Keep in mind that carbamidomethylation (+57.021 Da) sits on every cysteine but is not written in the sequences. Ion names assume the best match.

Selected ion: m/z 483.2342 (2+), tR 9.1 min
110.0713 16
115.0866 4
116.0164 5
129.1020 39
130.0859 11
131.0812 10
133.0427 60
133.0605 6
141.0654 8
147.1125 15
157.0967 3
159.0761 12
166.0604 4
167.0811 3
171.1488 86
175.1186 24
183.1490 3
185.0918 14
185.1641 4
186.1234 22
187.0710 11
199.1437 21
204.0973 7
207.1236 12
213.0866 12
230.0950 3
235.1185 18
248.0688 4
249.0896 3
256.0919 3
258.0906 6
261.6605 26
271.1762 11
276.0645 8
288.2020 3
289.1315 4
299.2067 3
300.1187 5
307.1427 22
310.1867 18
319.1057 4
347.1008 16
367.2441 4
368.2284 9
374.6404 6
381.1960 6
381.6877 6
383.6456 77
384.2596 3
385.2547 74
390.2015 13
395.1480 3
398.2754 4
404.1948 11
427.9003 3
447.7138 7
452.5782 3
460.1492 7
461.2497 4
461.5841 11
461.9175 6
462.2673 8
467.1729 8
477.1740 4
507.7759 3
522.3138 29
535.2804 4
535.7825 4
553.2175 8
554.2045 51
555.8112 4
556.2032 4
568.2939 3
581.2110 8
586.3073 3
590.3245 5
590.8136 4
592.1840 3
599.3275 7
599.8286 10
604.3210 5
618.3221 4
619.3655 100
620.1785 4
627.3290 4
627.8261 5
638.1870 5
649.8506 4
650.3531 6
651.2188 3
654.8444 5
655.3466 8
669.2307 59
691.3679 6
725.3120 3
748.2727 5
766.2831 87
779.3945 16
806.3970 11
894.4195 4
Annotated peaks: 619.37 y(5), 385.25 y(3), 133.04 immonium C(cam), 522.31 y(4), 261.66 y(4)^2+, 175.12 y(1), 310.19 y(5)^2+, 347.10 b(3), 779.39 y(6), 110.07 immonium H, 390.20 y(6)^2+, 159.08 a(2), 271.18 y(2)-NH3, 187.07 b(2), 368.23 y(3)-NH3, 553.22 a(5), 581.21 b(5), 447.71 y(7)^2+, 381.69 y(6)-NH3^2+, 319.11 a(3), 894.42 y(7), 367.24 y(3)-H2O, 395.15 internal-CPH, 288.20 y(2)
Putative peptide: ADCPHPIR
Reliability: 99%
Mods: only the fixed ones
Calculated monoisotopic mass: 964.4549 Da
Bond coverage: 7 of 7
Measured neutral mass: 964.454 Da
Apparently also in the isolation window: VVPDSCCK, 2+, precursor 482.71. Ions: 147.11 y(1), 199.14 b(2), 307.14 y(2), 467.17 y(3), 554.20 y(4), 669.23 y(5), 766.28 y(6)

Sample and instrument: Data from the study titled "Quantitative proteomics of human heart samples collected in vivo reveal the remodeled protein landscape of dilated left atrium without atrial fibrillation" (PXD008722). Sample from Homo sapiens. Sample conditions: material: right atrium biopsy; clinical group: mitral valve regurgitation; fraction: 12. Peptides were produced with trypsin as the protease. Mass spectrometer Q Exactive, fragmentation HCD.